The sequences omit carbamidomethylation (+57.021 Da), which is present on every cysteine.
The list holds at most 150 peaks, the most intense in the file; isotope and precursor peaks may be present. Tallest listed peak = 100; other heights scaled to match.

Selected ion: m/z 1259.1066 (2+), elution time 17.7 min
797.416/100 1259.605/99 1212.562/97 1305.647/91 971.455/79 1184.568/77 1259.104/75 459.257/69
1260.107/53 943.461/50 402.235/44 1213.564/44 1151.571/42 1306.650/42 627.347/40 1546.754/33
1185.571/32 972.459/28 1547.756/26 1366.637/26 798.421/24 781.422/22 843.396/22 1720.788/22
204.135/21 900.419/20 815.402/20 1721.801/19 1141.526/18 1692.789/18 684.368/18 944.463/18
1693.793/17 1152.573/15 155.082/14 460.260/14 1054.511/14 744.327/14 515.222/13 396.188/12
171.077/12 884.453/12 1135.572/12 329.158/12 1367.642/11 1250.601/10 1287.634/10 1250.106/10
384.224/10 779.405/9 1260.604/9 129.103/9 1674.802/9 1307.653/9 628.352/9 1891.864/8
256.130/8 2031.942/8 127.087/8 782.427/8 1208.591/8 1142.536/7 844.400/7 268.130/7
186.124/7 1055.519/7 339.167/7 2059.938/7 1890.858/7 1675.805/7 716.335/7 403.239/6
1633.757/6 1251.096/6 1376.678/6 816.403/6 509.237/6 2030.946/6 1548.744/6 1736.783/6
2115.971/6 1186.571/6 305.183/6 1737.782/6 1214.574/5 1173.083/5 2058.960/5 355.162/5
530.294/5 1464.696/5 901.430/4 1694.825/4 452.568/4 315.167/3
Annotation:
127.087: int. PG-CO
129.103: y1-H2O
155.082: int. PG
171.077: int. P(+15.99)G
186.124: y2-H2O
204.135: y2
256.130: int. GPT
268.130: int. GPP(+15.99)
305.183: y3
329.158: b3
339.167: int. P(+15.99)GAP
355.162: int. PP(+15.99)GS
384.224: y4-H2O
396.188: int. P(+15.99)GAPG
402.235: y4
403.239: y4+i
459.257: y5
460.260: y5+i
509.237: int. PGPP(+15.99)GS
515.222: b5
530.294: y6
627.347: y7
628.352: y7+i
684.368: y8
716.335: a8
744.327: b8
779.405: y9-H2O
797.416: y9
798.421: y9+i
815.402: a9
816.403: a9+i
843.396: b9
844.400: b9+i
884.453: y10
900.419: b10
901.430: b10+i
943.461: a11
944.463: a11+i
971.455: b11
972.459: b11+i
1054.511: y12
1055.519: y12+i
1141.526: b13
1142.536: b13+i
1151.571: y13
1152.573: y13+i
1173.083: y27^2
1184.568: a14
1185.571: a14+i
1186.571: a14+2i
1208.591: y14
1212.562: b14
1213.564: b14+i
1214.574: b14+2i
1250.106: parent-H2O^2
1250.601: parent-H2O^2+i
1251.096: parent-H2O^2+2i
1259.104: parent^2
1259.605: parent^2+i
1260.107: parent^2+2i
1260.604: parent^2+3i
1287.634: y15-H2O
1305.647: y15
1306.650: y15+i
1307.653: y15+2i
1366.637: b16
1367.642: b16+i
1376.678: y16
1546.754: y18
1547.756: y18+i
1633.757: b19
1674.802: y20
1675.805: y20+i
1692.789: a20
1693.793: a20+i
1720.788: b20
1721.801: b20+i
1890.858: b22
1891.864: b22+i
2030.946: a24
2031.942: a24+i
2058.960: b24
2115.971: b25
First choice: GDRGETGAVGAP(+15.99)GAPGPP(+15.99)GSP(+15.99)GPAGPTGK, likely, 75% / none of these, long shot, 25%

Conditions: The biological material was derived from Homo sapiens. Sample conditions: material: articular cartilage; extract: deep zone. The peptides result from digestion with trypsin. These spectra were measured on Q Exactive.